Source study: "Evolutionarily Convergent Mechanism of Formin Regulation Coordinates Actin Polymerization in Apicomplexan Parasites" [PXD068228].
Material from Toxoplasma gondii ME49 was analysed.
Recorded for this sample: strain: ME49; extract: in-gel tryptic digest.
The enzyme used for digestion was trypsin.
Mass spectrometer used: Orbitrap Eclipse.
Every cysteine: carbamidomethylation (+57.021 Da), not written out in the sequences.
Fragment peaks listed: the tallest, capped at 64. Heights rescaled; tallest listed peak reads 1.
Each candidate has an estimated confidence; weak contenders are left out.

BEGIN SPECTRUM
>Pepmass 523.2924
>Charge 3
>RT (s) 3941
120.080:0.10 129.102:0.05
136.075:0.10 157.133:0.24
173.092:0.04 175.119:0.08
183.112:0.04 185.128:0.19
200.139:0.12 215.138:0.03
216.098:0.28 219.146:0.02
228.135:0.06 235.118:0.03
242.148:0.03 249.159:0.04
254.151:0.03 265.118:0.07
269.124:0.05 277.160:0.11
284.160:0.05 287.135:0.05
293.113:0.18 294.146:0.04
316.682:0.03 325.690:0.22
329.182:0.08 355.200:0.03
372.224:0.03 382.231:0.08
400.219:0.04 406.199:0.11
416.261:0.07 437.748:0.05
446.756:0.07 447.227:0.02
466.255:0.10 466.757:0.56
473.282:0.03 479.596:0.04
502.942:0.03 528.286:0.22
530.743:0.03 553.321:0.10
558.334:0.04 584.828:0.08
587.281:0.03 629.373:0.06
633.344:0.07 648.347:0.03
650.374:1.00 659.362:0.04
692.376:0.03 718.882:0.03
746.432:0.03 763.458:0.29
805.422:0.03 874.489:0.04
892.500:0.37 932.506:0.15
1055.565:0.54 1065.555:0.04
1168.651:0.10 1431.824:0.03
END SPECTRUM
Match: LATNIYELPHQLR
Confidence: 99%
Other contenders: nothing close
Mods: none
Elemental formula: C71H114N20O20
Calculated mass: 1566.8518 Da
Intensity explained: 75%
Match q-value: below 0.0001
Protein match: Transmembrane protein (TGME49_222400, S8GJP5)
Protein positions: 110-122
Measured neutral mass: 1566.855 Da
Explained peaks:
136.075,imm(Y)
157.133,a2
173.092,int(AT)
175.119,y1
185.128,b2
200.139,int(NI-CO)
216.098,int(TN)
228.135,int(NI)
235.118,int(PH)
242.148,int(QL)
265.118,int(YE-CO)
269.124,int(ATN-H2O)
277.160,y4++
287.135,int(ATN)
293.113,int(YE)
325.690,y5++
329.182,int(TNI)
372.224,a4
382.231,y6++
400.219,b4
406.199,int(IYE)
416.261,y3
437.748,y7-H2O++
446.756,y7++
528.286,y8++
553.321,y4
584.828,y9++
633.344,y5-NH3
650.374,y5
692.376,y11++
718.882,y12-H2O++
746.432,y6-NH3
763.458,y6
874.489,y7-H2O
892.500,y7
1055.565,y8
1168.651,y9